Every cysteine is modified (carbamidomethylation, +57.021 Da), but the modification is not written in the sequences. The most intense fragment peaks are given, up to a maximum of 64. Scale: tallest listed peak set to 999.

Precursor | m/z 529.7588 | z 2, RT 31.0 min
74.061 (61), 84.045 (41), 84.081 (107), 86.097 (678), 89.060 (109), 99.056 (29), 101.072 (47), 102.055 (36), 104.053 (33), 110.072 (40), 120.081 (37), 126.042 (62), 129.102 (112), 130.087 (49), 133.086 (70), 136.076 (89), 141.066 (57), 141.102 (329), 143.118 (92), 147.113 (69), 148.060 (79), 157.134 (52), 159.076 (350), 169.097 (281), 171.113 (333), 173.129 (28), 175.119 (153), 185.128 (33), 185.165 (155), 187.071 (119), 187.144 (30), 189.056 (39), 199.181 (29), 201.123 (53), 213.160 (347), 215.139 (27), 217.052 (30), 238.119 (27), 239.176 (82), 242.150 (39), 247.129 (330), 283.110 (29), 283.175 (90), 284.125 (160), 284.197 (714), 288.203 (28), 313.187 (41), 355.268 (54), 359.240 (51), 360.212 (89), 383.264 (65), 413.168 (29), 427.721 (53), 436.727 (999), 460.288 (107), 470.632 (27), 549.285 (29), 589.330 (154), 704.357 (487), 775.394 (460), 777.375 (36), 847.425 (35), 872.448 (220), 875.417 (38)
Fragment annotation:
74.061  imm. T
84.045  imm. E-H2O
86.097  imm. L/I
102.055  imm. E
141.102  AP-CO internal
157.134  AI-CO internal
159.076  a2
169.097  AP internal
175.119  y1
185.128  AI internal
187.071  b2
284.125  b3
288.203  y2
359.240  y3
413.168  PADE internal
427.721  y8-H2O^2
436.727  y8^2
460.288  y4
589.330  y5
704.357  y6
775.394  y7
872.448  y8
Rank 1: DAPADETAIR
Est. probability: 99%
Other possibilities: none in contention
Mods: none; Calculated monoisotopic mass: 1057.5040 Da; Error: -0.9 ppm; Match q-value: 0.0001; Measured neutral mass: 1057.503 Da

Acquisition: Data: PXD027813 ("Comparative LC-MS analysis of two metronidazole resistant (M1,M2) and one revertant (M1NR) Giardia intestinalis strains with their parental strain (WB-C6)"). The sample was prepared from Giardia lamblia ATCC 50803. Sample conditions: material: trophozoite cells; medium: TYI-S-33; strain: WB-C6; genotype: parental, metronidazole sensitive. The sample was digested using trypsin. Fragmentation by HCD; spectra measured on Q Exactive Plus.